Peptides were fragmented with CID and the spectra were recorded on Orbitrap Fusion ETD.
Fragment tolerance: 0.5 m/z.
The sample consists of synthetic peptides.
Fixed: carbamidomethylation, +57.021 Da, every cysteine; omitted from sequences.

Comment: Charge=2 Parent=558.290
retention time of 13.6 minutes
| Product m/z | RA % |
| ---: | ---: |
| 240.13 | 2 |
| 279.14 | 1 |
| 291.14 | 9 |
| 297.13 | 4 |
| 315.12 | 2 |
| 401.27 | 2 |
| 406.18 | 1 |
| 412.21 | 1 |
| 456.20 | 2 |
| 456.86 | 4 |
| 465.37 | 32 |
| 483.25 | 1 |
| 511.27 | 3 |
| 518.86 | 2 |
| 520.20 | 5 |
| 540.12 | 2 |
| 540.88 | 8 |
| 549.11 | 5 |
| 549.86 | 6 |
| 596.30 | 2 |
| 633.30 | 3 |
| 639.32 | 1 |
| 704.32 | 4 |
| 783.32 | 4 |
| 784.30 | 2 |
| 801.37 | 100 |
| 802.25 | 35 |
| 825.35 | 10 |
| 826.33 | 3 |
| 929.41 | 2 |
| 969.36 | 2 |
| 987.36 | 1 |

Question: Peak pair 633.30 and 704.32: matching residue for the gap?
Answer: The separation is 71.02, consistent with alanine (A) at residue mass 71.04.

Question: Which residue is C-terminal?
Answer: That is lysine (K).

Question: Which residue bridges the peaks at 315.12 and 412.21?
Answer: The distance between the peaks is 97.09, which fits the residue mass of proline (P), 97.05.

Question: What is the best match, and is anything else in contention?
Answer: {"GEKPALNDGSK": "99%"}

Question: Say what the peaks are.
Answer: y3 at 291.14 | b3-H2O at 297.13 | b3 at 315.12 | y8++ at 401.27 | y4 at 406.18 | b4 at 412.21 | y9++ at 465.37 | b5 at 483.25 | y5 at 520.20 | b6 at 596.30 | y6 at 633.30 | y7 at 704.32 | y8-H2O at 783.32 | y8 at 801.37 | y8 13C at 802.25 | b8 at 825.35 | b8 13C at 826.33 | y9 at 929.41